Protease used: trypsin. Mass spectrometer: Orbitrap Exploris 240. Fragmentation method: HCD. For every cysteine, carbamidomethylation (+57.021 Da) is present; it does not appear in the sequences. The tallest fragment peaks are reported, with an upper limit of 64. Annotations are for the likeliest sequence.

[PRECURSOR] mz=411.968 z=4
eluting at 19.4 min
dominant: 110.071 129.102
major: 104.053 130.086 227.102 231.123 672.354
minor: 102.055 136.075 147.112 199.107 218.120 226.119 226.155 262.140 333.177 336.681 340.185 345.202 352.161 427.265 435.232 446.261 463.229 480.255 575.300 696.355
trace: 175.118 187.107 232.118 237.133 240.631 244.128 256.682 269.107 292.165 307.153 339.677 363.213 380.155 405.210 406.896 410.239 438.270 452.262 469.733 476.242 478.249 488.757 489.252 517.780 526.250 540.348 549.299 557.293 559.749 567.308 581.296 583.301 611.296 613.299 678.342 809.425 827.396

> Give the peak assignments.
| m/z | ion |
|---|---|
| 102.055 | imm E |
| 104.053 | imm M |
| 110.071 | imm H |
| 129.102 | y1-H2O |
| 130.086 | y1-NH3 |
| 147.112 | y1 |
| 226.119 | b2-H2O |
| 226.155 | internal-PK |
| 227.102 | b2-NH3 |
| 232.118 | b4-NH3^2 |
| 237.133 | internal-VH |
| 240.631 | b4^2 |
| 244.128 | b2 |
| 262.140 | y2 |
| 269.107 | internal-HM |
| 333.177 | y3 |
| 336.681 | y6^2 |
| 340.185 | internal-PEL |
| 352.161 | internal-DVH |
| 363.213 | internal-PKH |
| 405.210 | y7^2 |
| 446.261 | y4 |
| 452.262 | a4 |
| 463.229 | b4-NH3 |
| 478.249 | b8-H2O^2 |
| 480.255 | b4 |
| 517.780 | y9^2 |
| 526.250 | internal-PELAD |
| 557.293 | y5-H2O |
| 575.300 | y5 |
| 583.301 | y10^2 |
| 611.296 | b5 |
| 672.354 | y6 |

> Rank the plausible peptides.
KDVHMPKHPELADK (99%)

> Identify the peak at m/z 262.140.
What appears at m/z 262.140 is y2, namely the last 2 residues (DK), charge 1+.